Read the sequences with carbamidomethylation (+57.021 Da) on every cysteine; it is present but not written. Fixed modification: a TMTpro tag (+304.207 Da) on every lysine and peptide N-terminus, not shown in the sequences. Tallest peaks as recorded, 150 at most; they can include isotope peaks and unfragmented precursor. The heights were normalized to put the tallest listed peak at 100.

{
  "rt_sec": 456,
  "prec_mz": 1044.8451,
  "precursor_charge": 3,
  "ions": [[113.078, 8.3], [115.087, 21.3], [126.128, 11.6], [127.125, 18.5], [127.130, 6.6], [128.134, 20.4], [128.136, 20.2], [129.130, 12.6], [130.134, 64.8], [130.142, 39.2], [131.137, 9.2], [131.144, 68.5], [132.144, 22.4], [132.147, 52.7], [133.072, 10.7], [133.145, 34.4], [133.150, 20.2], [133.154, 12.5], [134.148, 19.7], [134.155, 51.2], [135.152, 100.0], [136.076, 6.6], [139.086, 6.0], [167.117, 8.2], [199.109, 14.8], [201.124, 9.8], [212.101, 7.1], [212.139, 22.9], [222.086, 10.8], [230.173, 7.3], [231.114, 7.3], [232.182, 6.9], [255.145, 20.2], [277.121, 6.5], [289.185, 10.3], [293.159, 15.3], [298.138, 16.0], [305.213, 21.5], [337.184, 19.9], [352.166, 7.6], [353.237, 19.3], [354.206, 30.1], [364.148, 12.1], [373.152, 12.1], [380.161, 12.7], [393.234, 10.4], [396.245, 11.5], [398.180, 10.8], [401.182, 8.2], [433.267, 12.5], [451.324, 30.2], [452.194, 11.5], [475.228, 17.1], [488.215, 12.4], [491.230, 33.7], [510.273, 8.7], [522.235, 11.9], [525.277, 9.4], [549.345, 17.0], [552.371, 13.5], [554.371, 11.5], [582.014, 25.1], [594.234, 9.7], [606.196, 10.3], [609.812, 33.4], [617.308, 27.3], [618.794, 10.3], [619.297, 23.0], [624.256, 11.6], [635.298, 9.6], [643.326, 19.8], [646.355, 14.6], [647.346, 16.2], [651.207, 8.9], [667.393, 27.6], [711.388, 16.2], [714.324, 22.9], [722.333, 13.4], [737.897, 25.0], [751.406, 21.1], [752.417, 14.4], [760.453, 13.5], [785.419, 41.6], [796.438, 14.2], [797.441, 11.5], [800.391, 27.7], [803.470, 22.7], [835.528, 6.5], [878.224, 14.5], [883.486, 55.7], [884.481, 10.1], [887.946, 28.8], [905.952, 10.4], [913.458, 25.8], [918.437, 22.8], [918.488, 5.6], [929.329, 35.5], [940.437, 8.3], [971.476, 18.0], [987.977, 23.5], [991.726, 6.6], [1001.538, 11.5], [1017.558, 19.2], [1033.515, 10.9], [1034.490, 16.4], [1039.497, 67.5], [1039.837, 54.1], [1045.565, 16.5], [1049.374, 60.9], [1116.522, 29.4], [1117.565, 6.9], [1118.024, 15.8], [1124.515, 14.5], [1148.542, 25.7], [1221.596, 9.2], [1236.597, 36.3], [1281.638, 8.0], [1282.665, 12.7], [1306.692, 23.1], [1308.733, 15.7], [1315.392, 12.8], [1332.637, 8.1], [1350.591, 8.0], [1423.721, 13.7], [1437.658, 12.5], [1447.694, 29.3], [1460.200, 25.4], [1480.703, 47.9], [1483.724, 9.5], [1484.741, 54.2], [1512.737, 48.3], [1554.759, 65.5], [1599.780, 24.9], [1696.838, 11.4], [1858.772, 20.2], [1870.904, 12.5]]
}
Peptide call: LN[Deamidated]RDDDSDLYSPRYSFSEDTK
Assignment confidence: low
Neutral mass: 3131.513 Da
Peak assignments: 126.13 reporter; 127.13 reporter; 127.13 reporter; 128.13 reporter; 128.14 reporter; 129.13 reporter; 130.13 reporter; 130.14 reporter; 131.14 reporter; 131.14 reporter; 132.14 reporter; 132.15 reporter; 133.15 reporter; 133.15 reporter; 133.15 reporter; 134.15 reporter; 134.16 reporter; 135.15 reporter; 136.08 immonium Y; 451.32 y1; 552.37 y2; 618.79 b8++; 667.39 y3; 796.44 y4; 797.44 y4 isotope; 800.39 b11++; 883.49 y5; 918.44 b13-NH3++; 1034.49 b6; 1116.52 b16-H2O++; 1117.57 y7; 1236.60 b8; 1332.64 b9-NH3; 1484.74 a10; 1512.74 b10; 1599.78 b11; 1696.84 b12

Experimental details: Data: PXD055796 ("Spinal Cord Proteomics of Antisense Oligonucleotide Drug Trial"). Sample source (organism): Homo sapiens. Conditions of this sample: run type: fraction series; material: spinal cord tissue; extract: high-pH reversed-phase peptide fraction; fraction: 54. The protein sample was treated with trypsin for digestion. Mass spectrometer Orbitrap Astral, fragmentation HCD.